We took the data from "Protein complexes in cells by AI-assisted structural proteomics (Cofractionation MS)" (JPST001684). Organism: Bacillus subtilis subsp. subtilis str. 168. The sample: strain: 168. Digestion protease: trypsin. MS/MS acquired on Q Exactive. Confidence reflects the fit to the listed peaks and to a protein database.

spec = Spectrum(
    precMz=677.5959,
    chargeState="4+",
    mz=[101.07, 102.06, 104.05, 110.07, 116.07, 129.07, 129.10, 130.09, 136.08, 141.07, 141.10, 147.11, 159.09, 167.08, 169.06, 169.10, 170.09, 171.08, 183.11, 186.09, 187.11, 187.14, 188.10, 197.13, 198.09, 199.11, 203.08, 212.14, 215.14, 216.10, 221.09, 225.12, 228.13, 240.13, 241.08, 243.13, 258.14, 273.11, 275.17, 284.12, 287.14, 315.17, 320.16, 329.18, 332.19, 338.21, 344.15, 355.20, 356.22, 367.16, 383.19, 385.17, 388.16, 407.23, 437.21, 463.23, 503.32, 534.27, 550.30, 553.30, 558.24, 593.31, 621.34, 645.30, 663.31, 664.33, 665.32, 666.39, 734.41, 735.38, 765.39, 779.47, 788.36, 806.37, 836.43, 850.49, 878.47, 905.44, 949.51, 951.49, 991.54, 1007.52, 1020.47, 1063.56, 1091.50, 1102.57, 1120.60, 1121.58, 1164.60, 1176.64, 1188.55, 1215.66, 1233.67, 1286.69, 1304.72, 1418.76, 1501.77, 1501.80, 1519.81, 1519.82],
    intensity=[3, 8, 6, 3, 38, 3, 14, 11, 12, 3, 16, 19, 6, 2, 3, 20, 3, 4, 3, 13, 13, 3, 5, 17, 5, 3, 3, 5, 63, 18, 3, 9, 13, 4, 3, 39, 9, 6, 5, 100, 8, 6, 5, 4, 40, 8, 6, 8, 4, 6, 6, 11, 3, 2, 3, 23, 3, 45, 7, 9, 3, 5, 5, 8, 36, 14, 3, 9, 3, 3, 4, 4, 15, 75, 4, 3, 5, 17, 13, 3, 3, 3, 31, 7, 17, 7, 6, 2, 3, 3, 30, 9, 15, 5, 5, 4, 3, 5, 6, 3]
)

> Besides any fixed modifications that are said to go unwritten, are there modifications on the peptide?
Reportable modification: yes; methylation on E19.

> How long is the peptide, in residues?
The peptide is 25 residues long.

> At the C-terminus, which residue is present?
Lysine [K].

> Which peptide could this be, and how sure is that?
ELLNTLADHLLANTPADVE[Methyl]EAMGQK [90%]

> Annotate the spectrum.
y(1)+ 147.11
y(2)+ 275.17
y(3)+ 332.19
y(4)+ 463.23
y(5)+ 534.27
y(6)+ 663.31
y(7)+ 806.37
y(8)+ 905.44
y(9)+ 1020.47
y(10)+ 1091.50
y(11)+ 1188.55
y(12)++ 645.30
b(2)+ 243.13
b(3)+ 356.22
b(9)+ 1007.52
b(10)+ 1120.60
b(11)+ 1233.67
b(12)+ 1304.72
b(13)+ 1418.76
b(14)+ 1519.81
b(18)++ 951.49
y(1)-H2O+ 129.10
y(1)-NH3+ 130.09
y(2)-NH3+ 258.14
y(3)-NH3+ 315.17
y(7)-H2O+ 788.36
b(2)-H2O+ 225.12
b(3)-H2O+ 338.21
b(5)-H2O+ 553.30
b(6)-H2O+ 666.39
b(11)-H2O+ 1215.66
b(14)-H2O+ 1501.80
a(1)+ 102.06
a(2)+ 215.14
internal PA-CO 141.10
internal PA 169.10
internal AN 186.09
internal NT-CO 188.10
internal NT-H2O 198.09
internal TP 199.11
internal AM 203.08
internal NT 216.10
internal LN 228.13
internal E[Methyl]E 273.11
internal PAD 284.12
internal ANT 287.14
internal LNT 329.18
internal E[Methyl]EA 344.15
internal PADV 383.19
internal TPAD 385.17
internal AMGQ 388.16
internal LADH 437.21
imm. Q 101.07
imm. M 104.05
imm. H 110.07

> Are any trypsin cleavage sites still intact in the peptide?
There are none.